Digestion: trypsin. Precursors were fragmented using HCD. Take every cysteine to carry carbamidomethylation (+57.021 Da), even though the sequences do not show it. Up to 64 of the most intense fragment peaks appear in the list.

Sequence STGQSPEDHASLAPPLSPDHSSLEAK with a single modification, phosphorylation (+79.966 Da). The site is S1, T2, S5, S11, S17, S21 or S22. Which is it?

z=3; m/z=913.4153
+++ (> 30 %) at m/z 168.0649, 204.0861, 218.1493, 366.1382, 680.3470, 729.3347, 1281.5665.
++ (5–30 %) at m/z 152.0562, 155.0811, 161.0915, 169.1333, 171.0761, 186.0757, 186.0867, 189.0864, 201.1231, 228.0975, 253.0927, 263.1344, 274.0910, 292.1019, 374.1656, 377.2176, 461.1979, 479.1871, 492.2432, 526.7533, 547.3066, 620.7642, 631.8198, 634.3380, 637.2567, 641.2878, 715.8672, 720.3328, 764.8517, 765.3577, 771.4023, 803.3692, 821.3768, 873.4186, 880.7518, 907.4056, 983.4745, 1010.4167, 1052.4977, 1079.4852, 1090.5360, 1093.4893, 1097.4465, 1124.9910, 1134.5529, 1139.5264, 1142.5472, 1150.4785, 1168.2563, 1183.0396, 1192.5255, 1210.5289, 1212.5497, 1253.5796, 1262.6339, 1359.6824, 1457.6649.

The fragment evidence, y9(2+) at 492.2432, y7 at 771.4023 and y9 at 983.4745, agrees with S17 but not with S21. Placement on S17 fits y9(2+) at 492.2432, y7 at 771.4023 and y9 at 983.4745; placement on S22 does not. Fits S17, not S11: b11 at 1097.4465, b12 at 1210.5289 and b13 at 1281.5665. S17 bears the modification, and the peptide is STGQSPEDHASLAPPLS(+79.97)PDHSSLEAK.

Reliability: 0.99
Matched peaks:
m/z 161.09: a2
m/z 171.08: b2-18
m/z 186.09: internal GQ
m/z 189.09: b2
m/z 201.12: y2-17
m/z 218.15: y2
m/z 228.10: b3-18
m/z 253.09: internal DH
m/z 374.17: b4
m/z 461.20: b5
m/z 479.19: internal PEDH
m/z 492.24: y9(2+)
m/z 526.75: y10-98(2+)
m/z 547.31: y5
m/z 631.82: y12-98(2+)
m/z 634.34: y6
m/z 637.26: internal PEDHAS
m/z 641.29: b13(2+)
m/z 680.35: y13-98(2+)
m/z 715.87: y14-98(2+)
m/z 720.33: y13-18(2+)
m/z 729.33: y13(2+)
m/z 764.85: y14(2+)
m/z 765.36: y14(2+) 13C
m/z 771.40: y7
m/z 880.75: precursor-98(3+)
m/z 907.41: precursor-18(3+)
m/z 983.47: y9
m/z 1010.42: b10
m/z 1052.50: y10-98
m/z 1090.54: y21-98(2+)
m/z 1097.45: b11
m/z 1139.53: y21(2+)
m/z 1150.48: y10
m/z 1183.04: y22(2+)
m/z 1192.53: b12-18
m/z 1210.53: b12
m/z 1253.58: a13
m/z 1262.63: y12-98
m/z 1281.57: b13
m/z 1359.68: y13-98
m/z 1457.66: y13